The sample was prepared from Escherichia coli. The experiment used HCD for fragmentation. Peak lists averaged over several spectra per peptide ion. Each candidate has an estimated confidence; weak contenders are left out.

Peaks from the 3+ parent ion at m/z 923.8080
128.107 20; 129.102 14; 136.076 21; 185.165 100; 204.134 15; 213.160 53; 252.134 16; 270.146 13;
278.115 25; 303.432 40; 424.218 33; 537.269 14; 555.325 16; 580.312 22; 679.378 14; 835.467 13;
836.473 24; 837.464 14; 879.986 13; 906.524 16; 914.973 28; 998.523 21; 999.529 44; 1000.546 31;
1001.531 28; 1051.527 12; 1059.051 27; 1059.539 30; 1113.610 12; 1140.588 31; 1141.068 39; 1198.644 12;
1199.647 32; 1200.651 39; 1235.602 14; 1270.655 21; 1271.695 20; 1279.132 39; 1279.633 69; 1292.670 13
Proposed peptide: LVSW[Trp->Kynurenin]YDNETGYSNKVLDLIAHISK, probability 90%
Mods: oxidation to kynurenine on W4 | Elemental formula: C125H193N31O40 | Calculated monoisotopic mass: 2768.4021 Da | Bond coverage: 8 of 23 | From protein: Glyceraldehyde-3-phosphate dehydrogenase A (gapA, P0A9B2) | Location: 308-331 | Taxon: Escherichia coli | Residues the ladder does not order: L1-V2, N7-E8, T9-L18, A20-K24
Assignments: 129.102 y1-H2O+, 136.076 imm. Y, 185.165 a2+, 213.160 b2+, 555.325 y5+, 879.986 y16++, 1001.531 y18++, 1051.527 b18++, 1059.051 y19++, 1059.539 y19++ isotope, 1140.588 y20++, 1235.602 y21++, 1279.132 y22++, 1279.633 y22++ isotope